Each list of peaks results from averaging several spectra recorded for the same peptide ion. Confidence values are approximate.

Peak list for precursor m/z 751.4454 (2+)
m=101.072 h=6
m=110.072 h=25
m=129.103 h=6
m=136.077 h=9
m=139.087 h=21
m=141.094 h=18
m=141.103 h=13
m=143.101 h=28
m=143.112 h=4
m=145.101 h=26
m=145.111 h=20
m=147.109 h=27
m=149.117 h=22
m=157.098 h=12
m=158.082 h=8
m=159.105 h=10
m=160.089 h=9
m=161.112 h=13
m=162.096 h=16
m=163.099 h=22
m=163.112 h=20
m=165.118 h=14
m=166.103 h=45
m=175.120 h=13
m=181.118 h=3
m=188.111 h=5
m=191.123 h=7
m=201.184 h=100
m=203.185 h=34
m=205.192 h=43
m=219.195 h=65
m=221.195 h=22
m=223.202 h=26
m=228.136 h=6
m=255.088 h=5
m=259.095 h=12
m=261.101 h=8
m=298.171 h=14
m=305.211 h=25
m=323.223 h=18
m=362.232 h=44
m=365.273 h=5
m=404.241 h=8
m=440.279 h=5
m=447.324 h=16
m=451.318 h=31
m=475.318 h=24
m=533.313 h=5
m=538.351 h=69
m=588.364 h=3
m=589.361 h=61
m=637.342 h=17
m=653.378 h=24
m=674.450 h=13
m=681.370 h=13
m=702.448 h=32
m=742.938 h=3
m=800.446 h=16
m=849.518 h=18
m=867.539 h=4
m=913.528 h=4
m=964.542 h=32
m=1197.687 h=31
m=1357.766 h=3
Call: [iTRAQ8plex]-GLNIFN[Deamidated]SK[iTRAQ8plex]
Estimated probability: 0.99
Monoisotopic mass: 1500.8762 Da; Cleavages seen: 7 of 7; Organism: Escherichia coli; Order not fixed by the main ion series: none
Explained peaks: 538.351 [y2] | 589.361 [b3] | 362.232 [b1] | 702.448 [b4] | 964.542 [b6] | 451.318 [y1] | 305.211 [intact tag] | 653.378 [y3] | 475.318 [b2] | 849.518 [b5] | 447.324 [a2] | 800.446 [y4] | 674.450 [a4] | 913.528 [y5] | 742.938 [precursor-NH3^2]

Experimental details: The sample was obtained from Escherichia coli. For these spectra the fragmentation method was HCD.